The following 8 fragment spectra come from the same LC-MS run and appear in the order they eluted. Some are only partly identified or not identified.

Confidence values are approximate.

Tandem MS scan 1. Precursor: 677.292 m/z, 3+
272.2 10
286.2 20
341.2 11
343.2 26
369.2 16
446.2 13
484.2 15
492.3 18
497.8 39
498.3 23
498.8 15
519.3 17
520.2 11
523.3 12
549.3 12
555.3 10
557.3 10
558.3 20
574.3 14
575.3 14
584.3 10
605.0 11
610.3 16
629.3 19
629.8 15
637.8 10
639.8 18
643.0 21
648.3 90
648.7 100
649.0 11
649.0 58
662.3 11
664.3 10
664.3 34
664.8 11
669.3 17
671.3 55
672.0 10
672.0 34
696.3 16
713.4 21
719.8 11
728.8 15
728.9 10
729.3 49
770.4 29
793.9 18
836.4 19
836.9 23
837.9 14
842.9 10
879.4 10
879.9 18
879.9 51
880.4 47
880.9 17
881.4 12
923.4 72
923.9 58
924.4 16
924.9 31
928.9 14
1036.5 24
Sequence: SPSSSQEAFDSHGNTEHGR
Posterior probability: 99%
Calculated mass: 2028.8522 Da; Share of listed intensity explained: 39%; Organism: Saccharomyces cerevisiae; Order taken from the database: A8-F9, S11-H12, N14-T15, H17-R19
Annotation:
272.2 → b(3)
341.2 → b(4)-H2O
369.2 → y(3)
446.2 → b(5)
497.8 → y(9)^2+
498.3 → y(4)
555.3 → y(10)^2+
557.3 → b(6)-NH3
574.3 → b(6)
648.7 → y(18)^3+
664.3 → y(12)^2+
671.3 → prec-H2O^3+
696.3 → y(6)-NH3
713.4 → y(6)
728.8 → y(13)^2+
770.4 → y(7)
836.4 → y(15)^2+
879.9 → y(16)^2+
923.4 → y(17)^2+
1036.5 → b(10)

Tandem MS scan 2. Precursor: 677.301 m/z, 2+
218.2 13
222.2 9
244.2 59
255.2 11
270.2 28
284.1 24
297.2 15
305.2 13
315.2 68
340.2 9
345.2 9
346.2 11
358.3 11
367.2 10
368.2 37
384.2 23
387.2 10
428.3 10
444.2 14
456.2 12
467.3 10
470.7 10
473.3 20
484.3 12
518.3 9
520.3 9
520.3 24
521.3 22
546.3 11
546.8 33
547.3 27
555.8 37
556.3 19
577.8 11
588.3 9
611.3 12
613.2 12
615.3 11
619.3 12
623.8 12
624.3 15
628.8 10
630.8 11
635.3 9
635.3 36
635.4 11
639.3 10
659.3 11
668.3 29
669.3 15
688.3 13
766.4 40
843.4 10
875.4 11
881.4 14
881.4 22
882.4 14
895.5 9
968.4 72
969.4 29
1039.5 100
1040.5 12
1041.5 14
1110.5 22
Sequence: TAAAASDMNN(+0.98)TSAK
Posterior probability: 70%
Lower-ranked matches: TAAAASDMN(+0.98)NTSAK (confidence 25%)
The site of the modification is ambiguous.
Organism: Saccharomyces cerevisiae
Annotation under the best match:
218.2 → y(2)
244.2 → b(3)
297.2 → b(4)-H2O
305.2 → y(3)
315.2 → b(4)
358.3 → a(5)
368.2 → b(5)-H2O
473.3 → b(6)
520.3 → y(10)^2+
521.3 → y(5)
546.8 → y(11)-H2O^2+
555.8 → y(11)^2+
588.3 → b(7)
635.3 → y(6)
668.3 → prec-H2O^2+
766.4 → y(7)
881.4 → y(8)
882.4 → y(8) isotope
968.4 → y(9)
969.4 → y(9) isotope
1039.5 → y(10)
1040.5 → y(10) isotope
1110.5 → y(11)

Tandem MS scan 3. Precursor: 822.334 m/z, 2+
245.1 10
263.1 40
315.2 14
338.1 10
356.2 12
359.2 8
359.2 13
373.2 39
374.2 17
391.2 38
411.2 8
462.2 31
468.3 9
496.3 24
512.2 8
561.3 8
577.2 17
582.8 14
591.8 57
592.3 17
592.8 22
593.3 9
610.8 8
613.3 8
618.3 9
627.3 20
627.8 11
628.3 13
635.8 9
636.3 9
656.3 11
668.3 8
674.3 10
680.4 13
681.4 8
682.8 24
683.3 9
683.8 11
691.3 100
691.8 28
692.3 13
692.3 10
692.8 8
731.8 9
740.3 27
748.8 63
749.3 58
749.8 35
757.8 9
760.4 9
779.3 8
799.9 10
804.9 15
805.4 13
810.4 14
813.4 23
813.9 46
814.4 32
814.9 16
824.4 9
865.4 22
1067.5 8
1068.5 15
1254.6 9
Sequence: MLNHPSQGSDDAQDE
Posterior probability: 99%
Calculated mass: 1642.6529 Da; Share of listed intensity explained: 46%; Organism: Saccharomyces cerevisiae; Order taken from the database: M1-L2, Q7-G8
Annotation:
245.1 → b(2)
263.1 → y(2)
359.2 → b(3)
373.2 → y(3)-H2O
391.2 → y(3)
462.2 → y(4)
468.3 → a(4)
496.3 → b(4)
577.2 → y(5)
591.8 → b(11)^2+
593.3 → b(5)
627.3 → b(12)^2+
680.4 → b(6)
691.3 → b(13)^2+ or y(13)-H2O^2+
692.3 → y(6)
748.8 → b(14)^2+
779.3 → y(7)
813.4 → prec-H2O^2+
865.4 → b(8)
1067.5 → b(10)

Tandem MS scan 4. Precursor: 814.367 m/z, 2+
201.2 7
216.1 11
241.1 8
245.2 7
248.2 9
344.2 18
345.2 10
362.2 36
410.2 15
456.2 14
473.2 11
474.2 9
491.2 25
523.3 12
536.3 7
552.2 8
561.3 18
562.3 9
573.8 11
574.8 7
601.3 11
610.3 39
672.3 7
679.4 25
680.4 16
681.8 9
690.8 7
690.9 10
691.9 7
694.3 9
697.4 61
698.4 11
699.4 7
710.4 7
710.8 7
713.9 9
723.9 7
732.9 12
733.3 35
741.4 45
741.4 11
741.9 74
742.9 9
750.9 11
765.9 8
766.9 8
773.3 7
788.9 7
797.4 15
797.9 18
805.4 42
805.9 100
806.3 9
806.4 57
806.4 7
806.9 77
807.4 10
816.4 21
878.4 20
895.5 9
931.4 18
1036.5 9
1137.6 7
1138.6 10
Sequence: SNAHLSSPTNGAENTQ
Posterior probability: 99%
Calculated mass: 1626.7234 Da; Share of listed intensity explained: 44%; Organism: Saccharomyces cerevisiae; Order taken from the database: S1-N2, A3-H4, P8-T9, N10-G11
Annotation:
245.2 → a(3)
248.2 → y(2)
344.2 → y(3)-H2O
362.2 → y(3)
410.2 → b(4)
473.2 → y(4)-H2O
491.2 → y(4)
523.3 → b(5)
562.3 → y(5)
601.3 → y(6)-H2O
610.3 → b(6)
679.4 → b(7)-H2O
690.9 → b(14)^2+
697.4 → b(7)
698.4 → b(7) isotope
713.9 → y(14)^2+
733.3 → y(7)
741.4 → b(15)^2+
805.4 → prec-H2O^2+
816.4 → y(8)-H2O
878.4 → b(9)-NH3
895.5 → b(9)
931.4 → y(9)
1137.6 → b(12)

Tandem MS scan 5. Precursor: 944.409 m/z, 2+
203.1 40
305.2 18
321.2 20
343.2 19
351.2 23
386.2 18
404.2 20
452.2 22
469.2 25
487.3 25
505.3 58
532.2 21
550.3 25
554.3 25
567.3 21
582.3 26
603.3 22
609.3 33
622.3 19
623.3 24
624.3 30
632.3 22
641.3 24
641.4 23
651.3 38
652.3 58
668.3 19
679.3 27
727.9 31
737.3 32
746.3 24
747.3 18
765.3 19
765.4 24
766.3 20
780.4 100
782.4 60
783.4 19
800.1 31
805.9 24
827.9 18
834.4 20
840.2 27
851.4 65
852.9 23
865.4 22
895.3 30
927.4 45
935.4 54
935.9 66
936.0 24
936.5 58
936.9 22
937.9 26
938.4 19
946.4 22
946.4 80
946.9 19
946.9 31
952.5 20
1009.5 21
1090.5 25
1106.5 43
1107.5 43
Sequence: TTNSTYNPASATDNMSGR
Posterior probability: 99%
Calculated mass: 1886.8065 Da; Share of listed intensity explained: 35%; Organism: Saccharomyces cerevisiae; Order taken from the database: N3-S4, D13-R18
Annotation:
203.1 → b(2)
386.2 → b(4)-H2O
404.2 → b(4)
487.3 → b(5)-H2O
505.3 → b(5)
651.3 → b(6)-NH3
668.3 → b(6)
679.3 → y(6)
765.4 → b(7)-NH3
780.4 → y(7)
782.4 → b(7)
783.4 → b(7) isotope
834.4 → y(8)-NH3 or y(16)-H2O^2+
851.4 → y(8)
935.4 → prec-H2O^2+
938.4 → y(9)
1009.5 → y(10)
1090.5 → b(11)-H2O
1106.5 → y(11)

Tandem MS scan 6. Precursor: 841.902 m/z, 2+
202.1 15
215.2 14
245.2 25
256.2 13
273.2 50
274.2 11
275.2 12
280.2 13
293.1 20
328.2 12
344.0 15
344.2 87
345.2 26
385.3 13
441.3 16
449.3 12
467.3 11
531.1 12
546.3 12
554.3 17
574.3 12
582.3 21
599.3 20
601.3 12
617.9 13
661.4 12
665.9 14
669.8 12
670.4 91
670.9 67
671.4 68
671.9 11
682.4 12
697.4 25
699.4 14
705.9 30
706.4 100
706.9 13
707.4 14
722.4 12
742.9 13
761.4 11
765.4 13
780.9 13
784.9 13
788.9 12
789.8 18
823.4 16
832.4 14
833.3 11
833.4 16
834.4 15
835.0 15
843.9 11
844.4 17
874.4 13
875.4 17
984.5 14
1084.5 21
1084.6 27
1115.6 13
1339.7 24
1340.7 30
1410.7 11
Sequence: NSAAPASPLSNEHITSS
Posterior probability: 99%
Calculated mass: 1681.7907 Da; Share of listed intensity explained: 34%; Organism: Saccharomyces cerevisiae; Order taken from the database: A6-S7, P8-L9, S10-S17
Annotation:
202.1 → b(2)
245.2 → a(3)
256.2 → b(3)-NH3
273.2 → b(3)
344.2 → b(4)
441.3 → b(5)
582.3 → b(7)-NH3
599.3 → b(7)
670.4 → y(13)^2+
705.9 → y(14)^2+
784.9 → y(16)^2+
874.4 → y(8)
1084.6 → y(10)
1339.7 → y(13)
1410.7 → y(14)

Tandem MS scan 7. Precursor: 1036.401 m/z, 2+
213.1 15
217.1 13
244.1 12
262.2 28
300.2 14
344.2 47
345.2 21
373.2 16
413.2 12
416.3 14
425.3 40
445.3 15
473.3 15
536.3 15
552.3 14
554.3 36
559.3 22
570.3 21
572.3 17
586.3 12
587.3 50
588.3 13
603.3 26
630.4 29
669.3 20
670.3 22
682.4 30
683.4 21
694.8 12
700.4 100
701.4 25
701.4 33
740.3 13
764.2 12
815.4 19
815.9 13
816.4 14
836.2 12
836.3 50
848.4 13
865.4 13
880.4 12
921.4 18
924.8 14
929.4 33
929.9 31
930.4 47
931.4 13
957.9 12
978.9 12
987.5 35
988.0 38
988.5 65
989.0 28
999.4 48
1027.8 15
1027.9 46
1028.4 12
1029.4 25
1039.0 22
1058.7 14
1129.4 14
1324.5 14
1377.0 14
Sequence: TIEENIDEEYS(+79.97)DEYSR
Posterior probability: 98%
Calculated mass: 2070.7943 Da; Share of listed intensity explained: 46%; Organism: Saccharomyces cerevisiae; Order taken from the database: T1-I2, S15-R16
Annotation:
244.1 → y(2)-H2O
262.2 → y(2)
344.2 → b(3)
425.3 → y(3)
445.3 → a(4)
473.3 → b(4)
536.3 → y(4)-H2O
554.3 → y(4)
559.3 → a(5)
570.3 → b(5)-NH3
587.3 → b(5)
588.3 → b(5) isotope
669.3 → y(5)
682.4 → b(6)-H2O
700.4 → b(6)
701.4 → b(6) isotope
815.4 → b(7)
815.9 → y(13)-H3PO4^2+
836.3 → y(6)
880.4 → y(14)-H3PO4^2+
929.4 → y(14)^2+
987.5 → prec-H3PO4^2+
999.4 → y(7)

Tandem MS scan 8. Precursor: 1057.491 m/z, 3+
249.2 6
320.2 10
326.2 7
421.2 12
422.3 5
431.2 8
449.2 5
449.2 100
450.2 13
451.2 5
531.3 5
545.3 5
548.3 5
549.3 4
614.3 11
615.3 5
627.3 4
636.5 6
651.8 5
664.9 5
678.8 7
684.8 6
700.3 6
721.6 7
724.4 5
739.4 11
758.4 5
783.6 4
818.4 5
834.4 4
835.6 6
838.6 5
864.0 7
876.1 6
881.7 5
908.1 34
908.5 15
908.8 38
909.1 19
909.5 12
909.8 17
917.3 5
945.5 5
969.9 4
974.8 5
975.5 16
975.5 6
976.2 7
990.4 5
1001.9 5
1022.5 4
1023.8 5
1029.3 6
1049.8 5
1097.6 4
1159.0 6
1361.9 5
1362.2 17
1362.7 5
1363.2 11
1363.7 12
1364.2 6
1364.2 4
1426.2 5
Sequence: TFAEPPLVDGEGNPINYEPEVYNPDHEK
Posterior probability: 70%
Annotation:
249.2 → b(2)
320.2 → b(3)
421.2 → a(4)
431.2 → b(4)-H2O
449.2 → b(4)
450.2 → b(4) isotope
614.3 → y(10)^2+
678.8 → y(11)^2+
739.4 → y(6)
908.1 → b(17)^2+
1361.9 → y(24)^2+
1426.2 → y(25)^2+

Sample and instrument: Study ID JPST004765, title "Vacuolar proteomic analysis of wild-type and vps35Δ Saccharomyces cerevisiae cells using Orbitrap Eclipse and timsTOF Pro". Sampled organism(s): Saccharomyces cerevisiae. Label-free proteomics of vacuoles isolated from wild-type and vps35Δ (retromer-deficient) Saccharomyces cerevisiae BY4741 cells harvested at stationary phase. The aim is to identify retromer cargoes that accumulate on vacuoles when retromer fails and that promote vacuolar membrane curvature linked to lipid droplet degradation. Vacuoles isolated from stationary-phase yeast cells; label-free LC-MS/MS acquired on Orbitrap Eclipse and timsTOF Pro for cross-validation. Recorded for this sample: strain: BY4741; material: isolated vacuoles; genotype: vps35 deletion; time: stationary phase. Proteins were subjected to digestion with trypsin. Fragment m/z values are accurate only to about 0.5.